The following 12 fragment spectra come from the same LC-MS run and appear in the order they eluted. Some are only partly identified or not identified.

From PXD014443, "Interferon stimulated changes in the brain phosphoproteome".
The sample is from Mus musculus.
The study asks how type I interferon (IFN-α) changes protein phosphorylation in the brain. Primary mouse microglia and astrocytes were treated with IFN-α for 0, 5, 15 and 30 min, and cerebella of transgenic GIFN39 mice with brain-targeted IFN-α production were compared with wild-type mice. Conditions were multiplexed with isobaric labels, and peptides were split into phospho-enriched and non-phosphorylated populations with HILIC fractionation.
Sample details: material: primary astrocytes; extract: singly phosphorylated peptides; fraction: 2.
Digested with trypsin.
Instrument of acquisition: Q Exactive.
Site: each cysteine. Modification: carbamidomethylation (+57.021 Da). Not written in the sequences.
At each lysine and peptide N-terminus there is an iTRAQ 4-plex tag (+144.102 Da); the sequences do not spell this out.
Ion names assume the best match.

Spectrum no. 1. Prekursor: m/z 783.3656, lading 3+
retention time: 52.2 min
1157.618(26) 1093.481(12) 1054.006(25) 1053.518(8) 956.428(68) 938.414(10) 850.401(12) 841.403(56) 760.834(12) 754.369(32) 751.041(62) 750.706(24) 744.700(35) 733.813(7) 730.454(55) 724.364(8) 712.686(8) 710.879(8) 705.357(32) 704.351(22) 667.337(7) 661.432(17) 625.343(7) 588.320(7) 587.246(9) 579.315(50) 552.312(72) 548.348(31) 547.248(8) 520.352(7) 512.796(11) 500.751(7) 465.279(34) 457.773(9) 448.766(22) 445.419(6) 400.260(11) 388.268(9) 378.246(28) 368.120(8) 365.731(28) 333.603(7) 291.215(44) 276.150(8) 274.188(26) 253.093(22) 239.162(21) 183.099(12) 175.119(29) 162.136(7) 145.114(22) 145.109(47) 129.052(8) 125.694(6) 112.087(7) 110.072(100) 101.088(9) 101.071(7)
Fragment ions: 291.215 [y(1) +K], 378.246 [y(2) +S], 465.279 [y(3) +S], 552.312 [y(4) +S], 667.337 [y(5) +D], 754.369 [y(6) +S], 841.403 [y(7) +S], 956.428 [y(8) +D], 1093.481 [y(9) +H], 547.248 [y(9)++], 760.834 [y(13)++], 276.150 [b(1) +M], 548.348 [b(2) +K], 661.432 [b(3) +L], 274.188 [y(1)-NH3], 938.414 [y(8)-H2O], 730.454 [b(4)-H3PO4], 365.731 [b(4)-H3PO4++], 457.773 [b(6)-H3PO4++], 1157.618 [b(8)-H3PO4], 579.315 [b(8)-H3PO4++], 705.357 [b(10)-H3PO4++], 520.352 [a(2)], 750.706 [prec-H3PO4+++], 253.093 [int. DH], 368.120 [int. DHD], 101.071 [imm Q], 110.072 [imm H], 145.109 [whole tag], 751.041 [prec-H3PO4+++ iso1]
Candidate: MKLS(+79.97)PSQDHDSSDSSSK - 99%
Chemical formula: C84[13C]9H155N25[15N]3O38PS
From protein: Striated muscle-specific serine/threonine-protein kinase (Speg, Q62407)

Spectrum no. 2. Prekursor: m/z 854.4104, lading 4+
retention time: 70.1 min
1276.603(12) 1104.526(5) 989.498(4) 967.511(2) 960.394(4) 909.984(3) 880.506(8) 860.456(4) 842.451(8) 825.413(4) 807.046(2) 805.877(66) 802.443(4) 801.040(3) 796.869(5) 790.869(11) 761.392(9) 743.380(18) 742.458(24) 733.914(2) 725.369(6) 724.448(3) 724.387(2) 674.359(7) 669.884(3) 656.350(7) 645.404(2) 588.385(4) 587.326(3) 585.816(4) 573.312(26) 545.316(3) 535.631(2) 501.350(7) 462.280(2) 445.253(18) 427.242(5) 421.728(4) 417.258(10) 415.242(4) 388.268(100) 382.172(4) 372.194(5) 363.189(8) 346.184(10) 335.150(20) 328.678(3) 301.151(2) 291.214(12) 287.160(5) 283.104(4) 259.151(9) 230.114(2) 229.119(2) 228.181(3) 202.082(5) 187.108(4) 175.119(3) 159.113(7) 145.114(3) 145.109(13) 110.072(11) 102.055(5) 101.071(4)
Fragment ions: 291.214 [y(1) +K], 388.268 [y(2) +P], 501.350 [y(3) +L], 588.385 [y(4) +S], 645.404 [y(5) +G], 742.458 [y(6) +P], 259.151 [b(1) +N], 346.184 [b(2) +S], 445.253 [b(3) +V], 573.312 [b(4) +Q], 674.359 [b(5) +T], 761.392 [b(6) +S], 860.456 [b(7) +V], 989.498 [b(8) +E], 1104.526 [b(9) +D], 724.448 [y(6)-H2O], 427.242 [b(3)-H2O], 656.350 [b(5)-H2O], 743.380 [b(6)-H2O], 842.451 [b(7)-H2O], 417.258 [a(3)], 545.316 [a(4)], 159.113 [int. SV-CO], 187.108 [int. SV], 202.082 [int. SN], 229.119 [int. VE], 230.114 [int. QT], 587.326 [int. QAKD], 101.071 [imm Q], 102.055 [imm E], 110.072 [imm H], 145.109 [whole tag]
Candidate: NSVQTSVEDSSSNSQHQAKDSS(+79.97)PGSLPK picked at isotope +1 - 50%; or NSVQTSVEDSSSNSQHQAKDS(+79.97)SPGSLPK picked at isotope +1 - 20%; or NSVQTSVEDSSSNS(+79.97)QHQAKDSSPGSLPK picked at isotope +1 - 5%; or NSVQTSVEDSS(+79.97)SNSQHQAKDSSPGSLPK picked at isotope +1 - 5%
From protein: Probable ATP-dependent RNA helicase DDX20 (Ddx20, Q9JJY4)

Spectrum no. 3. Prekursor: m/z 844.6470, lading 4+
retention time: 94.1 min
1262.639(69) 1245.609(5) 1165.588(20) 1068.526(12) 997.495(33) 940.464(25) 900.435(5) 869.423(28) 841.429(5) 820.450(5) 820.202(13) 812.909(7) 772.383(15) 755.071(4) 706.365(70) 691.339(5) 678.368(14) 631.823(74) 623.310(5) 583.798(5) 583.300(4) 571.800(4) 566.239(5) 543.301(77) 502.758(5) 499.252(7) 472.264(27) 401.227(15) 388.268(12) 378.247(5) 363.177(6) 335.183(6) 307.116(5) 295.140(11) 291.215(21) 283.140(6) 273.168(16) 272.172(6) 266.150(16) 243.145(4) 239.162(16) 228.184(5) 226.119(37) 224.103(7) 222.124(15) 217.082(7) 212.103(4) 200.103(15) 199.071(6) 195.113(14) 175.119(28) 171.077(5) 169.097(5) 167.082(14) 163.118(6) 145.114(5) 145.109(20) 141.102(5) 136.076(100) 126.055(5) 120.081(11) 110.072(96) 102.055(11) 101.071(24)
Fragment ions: 175.119 [y(1) +R], 772.383 [y(7)], 997.495 [y(9) +PQ], 499.252 [y(9)++], 1165.588 [y(11) +PA], 583.300 [y(11)++], 1262.639 [y(12) +P], 631.823 [y(12)++], 812.909 [y(15)++ +PQH], 273.168 [b(1) +Q], 401.227 [b(2) +Q], 472.264 [b(3) +A], 543.301 [b(4) +A], 706.365 [b(5) +Y], 869.423 [b(6) +Y], 940.464 [b(7) +A], 1068.526 [b(8) +Q], 1245.609 [y(12)-NH3], 623.310 [y(12)-NH3++], 678.368 [a(5)], 841.429 [a(6)], 141.102 [int. PA-CO], 169.097 [int. PA], 195.113 [int. PP], 200.103 [int. QA], 226.119 [int. PQ], 266.150 [int. PPA], 283.140 [int. PQG], 363.177 [int. PQH], 101.071 [imm Q], 110.072 [imm H], 120.081 [imm F], 136.076 [imm Y], 145.109 [whole tag], 583.798 [y(11)++ iso1]
Candidate: QQAAYYAQTS(+79.97)PQGMPQHPPAPQGFANHAR picked at isotope +2 - 85%; or QQAAYYAQT(+79.97)SPQGMPQHPPAPQGFANHAR picked at isotope +2 - 15%
Chemical formula: C142[13C]3H214N44[15N]O45PS
From protein: Far upstream element-binding protein 1 (Fubp1, Q91WJ8)

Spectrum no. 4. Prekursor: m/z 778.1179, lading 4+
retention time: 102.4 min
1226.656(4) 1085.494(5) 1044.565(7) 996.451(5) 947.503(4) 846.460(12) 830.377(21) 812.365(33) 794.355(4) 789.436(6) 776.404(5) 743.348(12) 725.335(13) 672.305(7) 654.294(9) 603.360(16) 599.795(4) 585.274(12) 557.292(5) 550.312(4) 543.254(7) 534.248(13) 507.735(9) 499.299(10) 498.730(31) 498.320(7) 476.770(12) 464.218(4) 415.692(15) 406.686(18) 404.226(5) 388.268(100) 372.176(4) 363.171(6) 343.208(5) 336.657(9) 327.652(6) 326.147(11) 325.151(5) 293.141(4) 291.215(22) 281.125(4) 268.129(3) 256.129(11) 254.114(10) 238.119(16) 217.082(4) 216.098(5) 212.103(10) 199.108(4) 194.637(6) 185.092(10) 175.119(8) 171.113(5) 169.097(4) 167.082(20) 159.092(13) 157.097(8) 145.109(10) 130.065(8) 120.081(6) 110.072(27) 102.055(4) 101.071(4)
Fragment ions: 291.215 [y(1) +K], 388.268 [y(2) +P], 194.637 [y(2)++], 603.360 [y(4) +SQ], 789.436 [y(5) +W], 846.460 [y(6) +G], 947.503 [y(7) +T], 1044.565 [y(8) +P], 585.274 [b(4)], 293.141 [b(4)++], 672.305 [b(5) +S], 336.657 [b(5)++], 743.348 [b(6) +A], 372.176 [b(6)++], 830.377 [b(7) +S], 415.692 [b(7)++], 464.218 [b(8)++ +P], 507.735 [b(9)++ +S], 1085.494 [b(10) +A], 543.254 [b(10)++], 599.795 [b(11)++ +L], 499.299 [y(3)-NH3], 557.292 [y(9)-H3PO4++], 1226.656 [y(10)-H3PO4], 776.404 [y(13)-H3PO4++], 654.294 [b(5)-H2O], 327.652 [b(5)-H2O++], 725.335 [b(6)-H2O], 363.171 [b(6)-H2O++], 812.365 [b(7)-H2O], 406.686 [b(7)-H2O++], 996.451 [b(9)-H2O], 498.730 [b(9)-H2O++], 534.248 [b(10)-H2O++], 157.097 [int. SP-CO], 167.082 [int. SP-H2O], 171.113 [int. PT-CO], 185.092 [int. SP], 199.108 [int. PT], 212.103 [int. PN], 216.098 [int. SQ], 217.082 [int. SE], 238.119 [int. ASP-H2O], 256.129 [int. ASP], 326.147 [int. PNN], 101.071 [imm Q], 102.055 [imm E], 110.072 [imm H], 159.092 [imm W], 145.109 [whole tag]
Candidate: SHSESASPSALSSSPNNLS(+79.97)PTGWSQPK picked at isotope +1 - 95%
Chemical formula: C123[13C]6H203N36[15N]2O49P
From protein: RAF proto-oncogene serine/threonine-protein kinase (Raf1, Q99N57)

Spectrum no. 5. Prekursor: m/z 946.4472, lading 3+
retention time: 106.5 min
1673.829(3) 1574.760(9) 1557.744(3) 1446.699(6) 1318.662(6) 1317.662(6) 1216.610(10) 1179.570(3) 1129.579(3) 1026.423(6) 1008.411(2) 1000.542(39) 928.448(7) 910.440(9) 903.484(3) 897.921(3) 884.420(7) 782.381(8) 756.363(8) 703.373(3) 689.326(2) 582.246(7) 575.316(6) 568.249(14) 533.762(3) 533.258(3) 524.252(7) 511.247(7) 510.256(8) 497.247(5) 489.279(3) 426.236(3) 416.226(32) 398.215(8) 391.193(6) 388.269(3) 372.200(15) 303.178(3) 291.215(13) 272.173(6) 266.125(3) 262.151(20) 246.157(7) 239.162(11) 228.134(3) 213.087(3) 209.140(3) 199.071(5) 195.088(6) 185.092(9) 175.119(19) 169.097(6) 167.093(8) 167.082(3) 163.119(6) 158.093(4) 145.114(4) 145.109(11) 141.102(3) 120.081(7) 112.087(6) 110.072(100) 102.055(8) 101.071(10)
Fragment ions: 175.119 [y(1) +R], 262.151 [y(2) +S], 391.193 [y(3) +E], 575.316 [y(5) +AL], 703.373 [y(6) +Q], 903.484 [y(8) +SL], 1000.542 [y(9) +P], 1129.579 [y(10) +E], 1216.610 [y(11) +S], 1317.662 [y(12) +T], 1446.699 [y(13) +E], 1574.760 [y(14) +Q], 1673.829 [y(15) +V], 246.157 [b(1) +T], 1026.423 [b(9)], 582.246 [b(10)++ +H], 158.093 [y(1)-NH3], 1557.744 [y(14)-NH3], 416.226 [b(3)-H3PO4], 928.448 [b(9)-H3PO4], 1008.411 [b(9)-H2O], 533.258 [b(10)-H3PO4++], 141.102 [int. PA-CO], 167.082 [int. PS-H2O], 167.093 [int. GH-CO], 169.097 [int. PA], 185.092 [int. PS], 195.088 [int. GH], 228.134 [int. VQ], 266.125 [int. AGH], 426.236 [int. PSLQ], 101.071 [imm Q], 102.055 [imm E], 110.072 [imm H], 112.087 [imm R-NH3], 145.109 [whole tag], 533.762 [b(10)-H3PO4++ iso1], 1318.662 [y(12) iso1]
Candidate: TTS(+79.97)PATDAGHVQETSEPSLQALESR picked at isotope +1 - 75%; or TTSPAT(+79.97)DAGHVQETSEPSLQALESR picked at isotope +1 - 10%; or TT(+79.97)SPATDAGHVQETSEPSLQALESR picked at isotope +1 - 10%
From protein: Aminoacyl tRNA synthase complex-interacting multifunctional protein 2 (Aimp2, Q8R010)

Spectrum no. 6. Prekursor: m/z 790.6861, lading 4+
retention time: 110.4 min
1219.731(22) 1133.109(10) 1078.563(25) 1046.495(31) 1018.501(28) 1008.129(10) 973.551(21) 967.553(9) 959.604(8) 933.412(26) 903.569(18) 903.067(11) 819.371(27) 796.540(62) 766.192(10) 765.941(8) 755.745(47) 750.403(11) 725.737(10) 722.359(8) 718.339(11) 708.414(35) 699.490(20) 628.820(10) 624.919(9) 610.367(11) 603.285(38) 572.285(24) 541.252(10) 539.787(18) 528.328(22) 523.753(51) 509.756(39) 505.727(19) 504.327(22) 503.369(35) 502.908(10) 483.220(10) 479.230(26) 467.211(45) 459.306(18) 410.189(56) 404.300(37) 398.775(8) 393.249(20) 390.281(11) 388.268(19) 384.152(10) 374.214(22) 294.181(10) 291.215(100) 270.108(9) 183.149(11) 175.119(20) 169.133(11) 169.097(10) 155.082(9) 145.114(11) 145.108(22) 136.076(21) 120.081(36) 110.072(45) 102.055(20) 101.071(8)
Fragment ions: 291.215 [y(1) +K], 404.300 [y(2) +I], 503.369 [y(3) +V], 699.490 [y(5) +PV], 796.540 [y(6) +P], 398.775 [y(6)++], 819.371 [b(6)], 410.189 [b(6)++], 933.412 [b(7) +N], 467.211 [b(7)++], 1046.495 [b(8) +L], 523.753 [b(8)++], 572.285 [b(9)++ +P], 628.820 [b(10)++ +L], 624.919 [y(9)-H3PO4++], 903.067 [y(14)-H3PO4++], 959.604 [y(15)-H3PO4++], 1008.129 [y(16)-H3PO4++], 1133.109 [b(18)-H3PO4++], 1018.501 [a(8)], 765.941 [prec-H3PO4++++], 294.181 [int. PPV], 393.249 [int. PPVV], 102.055 [imm E], 145.108 [whole tag], 766.192 [prec-H3PO4++++ iso1], 903.569 [y(14)-H3PO4++ iso1]
Candidate: SSNRDDNLPLTEAVRPKT(+79.97)PPVVIK picked at isotope +1 - 85%
Chemical formula: C127[13C]9H233N37[15N]3O43P
From protein: Synapse-associated protein 1 (Syap1, Q9D5V6)

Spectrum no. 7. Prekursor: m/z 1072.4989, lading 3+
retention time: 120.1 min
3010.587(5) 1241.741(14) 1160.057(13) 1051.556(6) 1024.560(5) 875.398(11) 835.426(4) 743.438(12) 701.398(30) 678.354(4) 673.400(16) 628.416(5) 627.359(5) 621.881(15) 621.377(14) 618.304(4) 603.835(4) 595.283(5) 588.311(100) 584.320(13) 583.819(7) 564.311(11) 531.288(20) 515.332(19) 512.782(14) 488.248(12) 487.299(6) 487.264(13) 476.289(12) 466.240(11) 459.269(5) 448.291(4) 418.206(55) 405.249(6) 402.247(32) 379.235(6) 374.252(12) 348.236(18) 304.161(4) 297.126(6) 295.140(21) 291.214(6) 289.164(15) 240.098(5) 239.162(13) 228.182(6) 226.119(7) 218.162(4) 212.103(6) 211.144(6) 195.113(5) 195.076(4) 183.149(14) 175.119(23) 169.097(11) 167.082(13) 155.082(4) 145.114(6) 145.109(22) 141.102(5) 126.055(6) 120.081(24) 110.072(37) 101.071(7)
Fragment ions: 175.119 [y(1) +R], 466.240 [y(4) +GSF], 595.283 [y(5) +E], 583.819 [y(9)++], 289.164 [b(2) +GS], 402.247 [b(3) +I], 515.332 [b(4) +I], 628.416 [b(5) +L], 743.438 [b(6) +D], 1024.560 [b(9) +SGH], 512.782 [b(9)++], 603.835 [b(11)-H3PO4++], 374.252 [a(3)], 459.269 [int. KGE], 588.311 [int. KGEE], 110.072 [imm H], 120.081 [imm F], 145.109 [whole tag], 584.320 [y(9)++ iso1]
Candidate: GSIILDSGHLS(+79.97)TASSS(+79.97)DDLKGEEGSFR picked at isotope +2 - 30%; or GSIILDSGHLS(+79.97)TASS(+79.97)SDDLKGEEGSFR picked at isotope +2 - 20%; or GSIILDSGHLS(+79.97)TAS(+79.97)SSDDLKGEEGSFR picked at isotope +2 - 15%; or GSIILDSGHLS(+79.97)T(+79.97)ASSSDDLKGEEGSFR picked at isotope +2 - 15%

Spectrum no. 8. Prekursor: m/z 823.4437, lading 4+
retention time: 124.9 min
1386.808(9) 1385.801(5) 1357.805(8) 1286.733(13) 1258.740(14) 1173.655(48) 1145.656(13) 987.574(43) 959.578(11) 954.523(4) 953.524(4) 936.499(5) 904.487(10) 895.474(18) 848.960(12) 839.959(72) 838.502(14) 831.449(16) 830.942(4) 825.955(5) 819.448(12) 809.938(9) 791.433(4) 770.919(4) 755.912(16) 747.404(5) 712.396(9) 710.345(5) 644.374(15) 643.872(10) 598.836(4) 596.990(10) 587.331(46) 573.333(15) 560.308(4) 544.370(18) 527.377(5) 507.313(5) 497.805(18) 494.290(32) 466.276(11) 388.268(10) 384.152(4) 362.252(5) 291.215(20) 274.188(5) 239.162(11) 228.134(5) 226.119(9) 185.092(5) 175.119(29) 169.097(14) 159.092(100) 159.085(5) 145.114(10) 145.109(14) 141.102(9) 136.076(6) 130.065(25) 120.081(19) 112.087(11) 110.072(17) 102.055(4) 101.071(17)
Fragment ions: 175.119 [y(1) +R], 544.370 [y(3) +PK], 527.377 [b(3) +LIR], 987.574 [b(7)], 494.290 [b(7)++], 1173.655 [b(8) +W], 587.331 [b(8)++], 1286.733 [b(9) +I], 643.872 [b(9)++], 1385.801 [b(10) +V], 838.502 [y(7)-H3PO4], 497.805 [y(8)-H3PO4++], 598.836 [y(10)-H3PO4++], 712.396 [y(13)-H3PO4++], 755.912 [y(14)-H3PO4++], 791.433 [y(15)-H3PO4++], 839.959 [y(16)-H3PO4++], 953.524 [y(18)-H3PO4++], 959.578 [a(7)], 1145.656 [a(8)], 1258.740 [a(9)], 1357.805 [a(10)], 141.102 [int. PA-CO], 169.097 [int. PA], 226.119 [int. QP], 228.134 [int. VQ], 101.071 [imm Q], 102.055 [imm E], 112.087 [imm R-NH3], 136.076 [imm Y], 159.092 [imm W], 145.109 [whole tag], 644.374 [b(9)++ iso1], 1386.808 [b(10) iso1]
Candidate: LIRPEYAWIVQPASGAVSDRPGAS(+79.97)PKR picked at isotope +1 - 99%
Chemical formula: C139[13C]6H234N41[15N]2O42P
From protein: Nuclear pore complex protein Nup160 (Nup160, Q9Z0W3)

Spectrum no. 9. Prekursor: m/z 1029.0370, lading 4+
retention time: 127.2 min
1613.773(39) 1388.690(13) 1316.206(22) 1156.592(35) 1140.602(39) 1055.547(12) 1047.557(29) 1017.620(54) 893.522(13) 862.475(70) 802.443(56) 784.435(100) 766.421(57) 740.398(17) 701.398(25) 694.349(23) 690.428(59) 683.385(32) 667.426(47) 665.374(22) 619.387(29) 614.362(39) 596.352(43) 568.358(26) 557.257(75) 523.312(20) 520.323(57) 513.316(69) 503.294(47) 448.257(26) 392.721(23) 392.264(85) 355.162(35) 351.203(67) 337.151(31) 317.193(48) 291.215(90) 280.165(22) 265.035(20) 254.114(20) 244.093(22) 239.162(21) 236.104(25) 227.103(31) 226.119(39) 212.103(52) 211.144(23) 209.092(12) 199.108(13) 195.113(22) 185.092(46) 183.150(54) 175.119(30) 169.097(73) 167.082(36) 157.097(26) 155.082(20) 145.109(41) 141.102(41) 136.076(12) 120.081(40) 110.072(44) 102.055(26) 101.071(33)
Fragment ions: 291.215 [y(1) +K], 392.264 [y(2) +T], 520.323 [y(3) +Q], 619.387 [y(4) +V], 690.428 [y(5) +A], 862.475 [y(7) +GD], 1047.557 [y(9) +NA], 694.349 [y(12)++ +PNE], 1613.773 [y(14) +PE], 1140.602 [y(19)++], 317.193 [b(2) +TA], 513.316 [b(4) +PV], 614.362 [b(5) +T], 701.398 [b(6) +S], 802.443 [b(7) +T], 503.294 [y(3)-NH3], 1316.206 [y(23)-NH3++], 596.352 [b(5)-H2O], 683.385 [b(6)-H2O], 784.435 [b(7)-H2O], 1055.547 [b(10)-H3PO4], 1156.592 [b(11)-H3PO4], 141.102 [int. AP-CO], 157.097 [int. PS-CO], 167.082 [int. PS-H2O], 169.097 [int. AP], 183.150 [int. PI-CO], 185.092 [int. PS], 195.113 [int. PP], 199.108 [int. TP], 209.092 [int. PE-H2O], 211.144 [int. PI], 212.103 [int. PN], 227.103 [int. PE], 244.093 [int. NE], 568.358 [int. PPTK], 667.426 [int. PPTKV], 101.071 [imm Q], 102.055 [imm E], 145.109 [whole tag]
Candidate: TAPVTSTPSS(+79.97)TPIPALSPPTKVPEPNENAGDAVQTK picked at isotope +1 - 25%; or TAPVTSTPS(+79.97)STPIPALSPPTKVPEPNENAGDAVQTK picked at isotope +1 - 25%; or TAPVTSTPSST(+79.97)PIPALSPPTKVPEPNENAGDAVQTK picked at isotope +1 - 15%; or TAPVTST(+79.97)PSSTPIPALSPPTKVPEPNENAGDAVQTK picked at isotope +1 - 10%

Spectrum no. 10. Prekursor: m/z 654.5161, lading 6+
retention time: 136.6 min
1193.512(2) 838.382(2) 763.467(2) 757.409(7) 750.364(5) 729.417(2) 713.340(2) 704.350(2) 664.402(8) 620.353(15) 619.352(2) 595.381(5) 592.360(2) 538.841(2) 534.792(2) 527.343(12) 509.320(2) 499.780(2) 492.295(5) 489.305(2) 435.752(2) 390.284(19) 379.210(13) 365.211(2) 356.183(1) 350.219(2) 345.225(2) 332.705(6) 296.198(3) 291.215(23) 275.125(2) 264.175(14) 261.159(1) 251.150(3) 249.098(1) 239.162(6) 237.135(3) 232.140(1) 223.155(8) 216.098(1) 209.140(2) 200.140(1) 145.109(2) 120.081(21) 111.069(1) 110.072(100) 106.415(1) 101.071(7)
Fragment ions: 291.215 [y(1) +K], 390.284 [y(2) +V], 527.343 [y(3) +H], 264.175 [y(3)++], 664.402 [y(4) +H], 332.705 [y(4)++], 763.467 [y(5) +V], 489.305 [y(7)++ +TI], 538.841 [y(8)++ +V], 595.381 [y(9)++ +I], 232.140 [b(1) +S], 345.225 [b(2) +I], 492.295 [b(3) +F], 620.353 [b(4) +Q], 757.409 [b(5) +H], 379.210 [b(5)++], 435.752 [b(6)++ +I], 499.780 [b(7)++ +Q], 750.364 [b(18)+++], 592.360 [a(4)], 729.417 [a(5)], 209.140 [int. VH-CO], 216.098 [int. QS], 223.155 [int. HI-CO], 237.135 [int. VH], 251.150 [int. HI], 261.159 [int. IF], 275.125 [int. HH], 350.219 [int. HIV], 101.071 [imm Q], 110.072 [imm H], 120.081 [imm F], 145.109 [whole tag]
Candidate: SIFQHIQSAQSQRS(+79.97)PSELFAQHIVTIVHHVK picked at isotope +1 - 55%; or SIFQHIQSAQSQRSPS(+79.97)ELFAQHIVTIVHHVK picked at isotope +1 - 15%; or SIFQHIQS(+79.97)AQSQRSPSELFAQHIVTIVHHVK picked at isotope +1 - 15%; or SIFQHIQSAQS(+79.97)QRSPSELFAQHIVTIVHHVK picked at isotope +1 - 10%
From protein: Thyroid hormone receptor-associated protein 3 (Thrap3, Q569Z6)

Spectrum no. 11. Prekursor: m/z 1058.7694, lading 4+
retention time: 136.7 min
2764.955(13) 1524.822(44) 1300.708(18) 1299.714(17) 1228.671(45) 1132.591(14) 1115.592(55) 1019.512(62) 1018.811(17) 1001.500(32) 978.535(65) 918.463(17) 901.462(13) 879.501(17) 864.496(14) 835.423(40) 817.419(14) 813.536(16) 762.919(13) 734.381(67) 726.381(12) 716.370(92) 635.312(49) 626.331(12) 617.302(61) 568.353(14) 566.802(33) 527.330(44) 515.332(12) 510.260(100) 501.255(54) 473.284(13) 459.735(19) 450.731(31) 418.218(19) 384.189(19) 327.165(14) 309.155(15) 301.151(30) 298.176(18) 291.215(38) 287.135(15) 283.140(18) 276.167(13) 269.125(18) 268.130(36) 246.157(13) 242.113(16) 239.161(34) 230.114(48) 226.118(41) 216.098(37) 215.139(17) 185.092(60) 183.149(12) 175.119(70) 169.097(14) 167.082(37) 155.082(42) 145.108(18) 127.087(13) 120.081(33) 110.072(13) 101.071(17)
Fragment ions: 175.119 [y(1) +R], 276.167 [y(2) +T], 864.496 [y(7)], 978.535 [y(8) +N], 1115.592 [y(9) +H], 1228.671 [y(10) +L], 1299.714 [y(11) +A], 1524.822 [y(13) +PQ], 762.919 [y(13)++], 246.157 [b(1) +T], 635.312 [b(5)], 734.381 [b(6) +V], 835.423 [b(7) +T], 617.302 [b(5)-H2O], 716.370 [b(6)-H2O], 817.419 [b(7)-H2O], 918.463 [b(8)-H3PO4], 1019.512 [b(9)-H3PO4], 1132.591 [b(10)-H3PO4], 167.082 [int. SP-H2O], 185.092 [int. SP], 215.139 [int. TI], 216.098 [int. NT], 226.118 [int. PQ], 230.114 [int. TQ], 269.125 [int. TAN-H2O], 283.140 [int. TQA-H2O], 287.135 [int. TAN], 301.151 [int. TQA], 384.189 [int. SPQA], 101.071 [imm Q], 110.072 [imm H], 120.081 [imm F], 145.108 [whole tag], 1300.708 [y(11) iso1]
Candidate: TNTSSVTT(+79.97)TITQATATANTANTENSPQALHNSQFLLTR picked at isotope +2 - 70%; or TNTSSVTTT(+79.97)ITQATATANTANTENSPQALHNSQFLLTR picked at isotope +2 - 10%
From protein: E3 ubiquitin-protein ligase KCMF1 (Kcmf1, Q80UY2)

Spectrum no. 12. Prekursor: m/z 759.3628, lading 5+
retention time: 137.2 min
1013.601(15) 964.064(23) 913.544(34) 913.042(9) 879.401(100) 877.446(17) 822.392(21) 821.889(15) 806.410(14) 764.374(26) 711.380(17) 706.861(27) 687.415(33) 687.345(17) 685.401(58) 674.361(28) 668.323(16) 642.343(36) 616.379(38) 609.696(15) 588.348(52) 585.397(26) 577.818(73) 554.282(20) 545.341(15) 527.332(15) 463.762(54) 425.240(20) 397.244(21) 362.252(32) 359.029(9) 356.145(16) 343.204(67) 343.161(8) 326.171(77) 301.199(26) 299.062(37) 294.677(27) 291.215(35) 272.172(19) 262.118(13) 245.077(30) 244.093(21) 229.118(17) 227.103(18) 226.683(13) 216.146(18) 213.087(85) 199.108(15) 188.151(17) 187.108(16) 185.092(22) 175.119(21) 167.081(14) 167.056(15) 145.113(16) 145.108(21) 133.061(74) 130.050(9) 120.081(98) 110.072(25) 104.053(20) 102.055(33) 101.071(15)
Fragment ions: 133.061 [y(1) +N], 806.410 [y(6)], 877.446 [y(7) +A], 216.146 [b(1) +A], 585.397 [b(3) +PK], 463.762 [b(6)++ +PED], 577.818 [b(8)++ +ID], 642.343 [b(9)++ +E], 706.861 [b(10)++ +E], 764.374 [b(11)++ +D], 821.889 [b(12)++ +D], 879.401 [b(13)++ +D], 397.244 [b(5)-H2O++], 188.151 [a(1)], 326.171 [int. PDL], 343.161 [int. VEN], 425.240 [int. VPDL], 554.282 [int. PDLVE], 668.323 [int. PDLVEN], 711.380 [int. PKPED], 102.055 [imm E], 120.081 [imm F], 145.108 [whole tag], 822.392 [b(12)++ iso1]
Candidate: APKPEDIDEEDDDVPDLVENFDEASKNEAN picked at isotope +1 - 80%; or APKPEDIDEEDDDVPDLVEN(+0.98)FDEASKNEAN - 5%
From protein: Transcription factor BTF3 homolog 4 (Btf3l4, Q9CQH7)